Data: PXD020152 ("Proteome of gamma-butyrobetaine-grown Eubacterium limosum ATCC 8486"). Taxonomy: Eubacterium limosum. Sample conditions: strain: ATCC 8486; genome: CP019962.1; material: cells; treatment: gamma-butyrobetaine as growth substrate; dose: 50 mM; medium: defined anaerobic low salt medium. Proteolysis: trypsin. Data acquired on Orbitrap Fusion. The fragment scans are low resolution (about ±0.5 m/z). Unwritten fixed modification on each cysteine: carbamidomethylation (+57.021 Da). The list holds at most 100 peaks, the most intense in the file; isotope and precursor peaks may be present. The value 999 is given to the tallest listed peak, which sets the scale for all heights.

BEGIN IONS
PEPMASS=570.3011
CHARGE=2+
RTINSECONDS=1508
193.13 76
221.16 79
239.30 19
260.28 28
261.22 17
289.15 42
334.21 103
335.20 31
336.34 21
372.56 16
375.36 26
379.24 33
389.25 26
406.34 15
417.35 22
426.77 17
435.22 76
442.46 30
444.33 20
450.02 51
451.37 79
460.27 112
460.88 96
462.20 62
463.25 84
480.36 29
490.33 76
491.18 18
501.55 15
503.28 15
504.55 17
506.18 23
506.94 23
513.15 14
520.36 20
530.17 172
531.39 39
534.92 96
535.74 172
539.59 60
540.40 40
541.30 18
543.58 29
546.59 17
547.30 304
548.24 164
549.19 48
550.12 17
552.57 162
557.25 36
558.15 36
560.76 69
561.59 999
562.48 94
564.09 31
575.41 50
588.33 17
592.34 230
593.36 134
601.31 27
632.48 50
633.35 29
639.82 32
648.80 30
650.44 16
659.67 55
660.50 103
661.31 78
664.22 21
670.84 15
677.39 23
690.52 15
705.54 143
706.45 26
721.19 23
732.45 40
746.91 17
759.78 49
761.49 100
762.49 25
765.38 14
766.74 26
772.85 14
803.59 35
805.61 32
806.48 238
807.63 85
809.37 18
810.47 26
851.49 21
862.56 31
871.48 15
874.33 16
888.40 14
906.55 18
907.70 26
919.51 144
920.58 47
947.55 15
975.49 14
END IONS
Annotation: 335.20 y3, 463.25 y4, 592.34 y5, 705.54 y6, 806.48 y7, 919.51 y8, 460.27 y8^2+, 221.16 b2, 334.21 b3, 435.22 b4, 677.39 b6, 193.13 a2, 561.59 p-H2O^2+, 706.45 y6 iso1, 807.63 y7 iso1, 920.58 y8 iso1
Best candidate: GYLTIEQTSK
Match confidence: 99%
Modifications: none | Precursor mass error: +0.6 ppm | Share of listed intensity explained: 40% | Bond coverage: 6 of 9 | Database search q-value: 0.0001